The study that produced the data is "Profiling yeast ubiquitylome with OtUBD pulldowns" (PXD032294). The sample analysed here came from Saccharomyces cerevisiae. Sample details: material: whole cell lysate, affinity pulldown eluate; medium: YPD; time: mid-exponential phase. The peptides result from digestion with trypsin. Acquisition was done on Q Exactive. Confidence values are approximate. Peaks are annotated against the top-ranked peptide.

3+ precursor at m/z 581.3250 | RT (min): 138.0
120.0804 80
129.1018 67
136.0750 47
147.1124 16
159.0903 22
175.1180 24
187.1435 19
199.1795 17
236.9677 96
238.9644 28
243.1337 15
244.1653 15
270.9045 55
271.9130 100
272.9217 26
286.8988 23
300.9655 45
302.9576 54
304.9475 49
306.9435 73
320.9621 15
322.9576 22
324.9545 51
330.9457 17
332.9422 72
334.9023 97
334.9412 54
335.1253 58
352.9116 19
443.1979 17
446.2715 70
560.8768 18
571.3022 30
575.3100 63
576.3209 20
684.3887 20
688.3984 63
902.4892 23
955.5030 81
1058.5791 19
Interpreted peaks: y1 175.1180, y4 446.2715, b5 571.3022, y5 575.3100, b6 684.3887, y6 688.3984, y8 902.4892, b9 955.5030, y10 1058.5791
Interpretation: RGPM[Oxidation]IIGVDVLEGTLR
Estimated confidence: 0.99
Also possible: none
Modified residues: oxidation on M4 | Chemical formula: C75H132N22O23S | Backbone bonds with an ion: 8 of 15 | Source protein: Eukaryotic translation initiation factor 5B (FUN12, P39730) | Taxon: Saccharomyces cerevisiae | Observed mass: 1740.953 Da | Residues the ladder does not order: R1-I5, G7-V8, G13-L15